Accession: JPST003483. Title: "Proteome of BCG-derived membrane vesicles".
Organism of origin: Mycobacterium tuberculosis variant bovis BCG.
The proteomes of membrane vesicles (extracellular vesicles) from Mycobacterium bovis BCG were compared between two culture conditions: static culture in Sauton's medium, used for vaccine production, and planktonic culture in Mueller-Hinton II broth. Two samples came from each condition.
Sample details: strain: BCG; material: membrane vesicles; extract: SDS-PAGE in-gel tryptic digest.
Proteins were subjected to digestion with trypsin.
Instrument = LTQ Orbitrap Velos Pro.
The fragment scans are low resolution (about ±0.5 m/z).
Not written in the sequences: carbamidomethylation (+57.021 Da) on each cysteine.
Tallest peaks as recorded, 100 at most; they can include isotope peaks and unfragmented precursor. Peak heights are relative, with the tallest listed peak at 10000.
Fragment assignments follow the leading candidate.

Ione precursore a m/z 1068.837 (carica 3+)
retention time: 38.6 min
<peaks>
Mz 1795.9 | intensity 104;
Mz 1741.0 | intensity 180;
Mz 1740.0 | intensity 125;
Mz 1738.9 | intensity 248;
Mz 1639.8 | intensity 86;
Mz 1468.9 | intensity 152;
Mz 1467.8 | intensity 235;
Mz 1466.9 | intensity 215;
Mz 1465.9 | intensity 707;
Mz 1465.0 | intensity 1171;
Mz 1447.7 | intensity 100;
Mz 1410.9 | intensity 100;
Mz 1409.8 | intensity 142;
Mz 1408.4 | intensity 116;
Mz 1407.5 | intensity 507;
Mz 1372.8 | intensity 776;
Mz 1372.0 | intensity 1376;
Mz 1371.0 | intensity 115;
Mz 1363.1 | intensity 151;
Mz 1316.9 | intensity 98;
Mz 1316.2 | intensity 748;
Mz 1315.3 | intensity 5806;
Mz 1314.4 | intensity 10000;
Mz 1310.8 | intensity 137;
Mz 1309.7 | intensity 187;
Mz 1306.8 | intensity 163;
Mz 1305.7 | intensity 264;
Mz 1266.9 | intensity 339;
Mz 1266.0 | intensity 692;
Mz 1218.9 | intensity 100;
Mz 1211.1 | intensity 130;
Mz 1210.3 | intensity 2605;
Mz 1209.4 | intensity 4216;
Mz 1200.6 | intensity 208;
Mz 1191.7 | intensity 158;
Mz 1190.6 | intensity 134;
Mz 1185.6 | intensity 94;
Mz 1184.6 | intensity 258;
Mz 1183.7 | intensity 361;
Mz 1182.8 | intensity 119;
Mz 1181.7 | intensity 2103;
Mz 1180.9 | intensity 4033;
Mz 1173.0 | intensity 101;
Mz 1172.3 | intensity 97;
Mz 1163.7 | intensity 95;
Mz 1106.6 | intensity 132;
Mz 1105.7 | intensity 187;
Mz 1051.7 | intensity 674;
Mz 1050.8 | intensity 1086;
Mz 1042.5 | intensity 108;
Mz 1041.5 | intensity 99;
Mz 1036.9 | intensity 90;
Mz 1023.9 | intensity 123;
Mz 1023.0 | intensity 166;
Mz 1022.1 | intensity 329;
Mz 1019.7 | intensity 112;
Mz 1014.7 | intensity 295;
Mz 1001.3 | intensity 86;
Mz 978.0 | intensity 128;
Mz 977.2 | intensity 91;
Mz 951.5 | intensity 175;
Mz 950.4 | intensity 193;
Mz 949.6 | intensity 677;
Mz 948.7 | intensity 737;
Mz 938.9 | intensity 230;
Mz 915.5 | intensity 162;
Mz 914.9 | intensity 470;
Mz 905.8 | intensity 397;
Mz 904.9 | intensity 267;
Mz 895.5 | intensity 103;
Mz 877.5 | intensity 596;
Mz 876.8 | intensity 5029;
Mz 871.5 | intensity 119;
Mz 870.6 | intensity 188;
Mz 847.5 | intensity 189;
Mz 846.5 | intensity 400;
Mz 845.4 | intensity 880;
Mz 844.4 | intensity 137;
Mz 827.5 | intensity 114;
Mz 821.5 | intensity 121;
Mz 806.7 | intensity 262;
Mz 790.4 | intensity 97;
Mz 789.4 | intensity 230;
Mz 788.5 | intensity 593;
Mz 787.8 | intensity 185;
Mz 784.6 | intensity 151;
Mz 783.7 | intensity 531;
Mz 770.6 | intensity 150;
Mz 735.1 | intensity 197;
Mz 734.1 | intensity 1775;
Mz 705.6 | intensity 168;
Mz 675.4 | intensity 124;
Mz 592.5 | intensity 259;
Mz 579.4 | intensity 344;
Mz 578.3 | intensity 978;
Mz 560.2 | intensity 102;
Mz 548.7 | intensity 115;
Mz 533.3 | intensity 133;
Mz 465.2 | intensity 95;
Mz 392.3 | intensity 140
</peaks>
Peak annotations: b5 (578.3), b5 isotope (579.4), y12++ (592.5), y15++ (734.1), y16++ (783.7), b7 (788.5), b7 isotope (789.4), y24+++ (806.7), b8 (845.4), b8 isotope (846.5), y17++ or y26+++ (876.8), y18++ (904.9), y19++ (948.7), y30+++ (1014.7), y20++ (1022.1), y21++ (1050.8), y23++ (1180.9), y12 (1183.7), y12 isotope (1184.6), y24++ (1209.4), y25++ (1266.0), y26++ (1314.4), y27++ (1372.0), y28++ (1407.5), y29++ (1465.0), b16 (1738.9), b16 isotope (1740.0)
Interpretation: YLDADPLGPYGFSGWVGPEPHGAGLANSGFR [highly likely]
PTMs: none | Chemical formula: C148H206N38O43 | Calculated mass: 3203.5101 Da | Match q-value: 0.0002 | From protein: Choline-sulfatase (betC, A0A0E7ZCA2) | Species: Mycobacterium tuberculosis | Residues whose order the peaks leave open: P9-Y10, G14-W15, G17-E19, P20-R31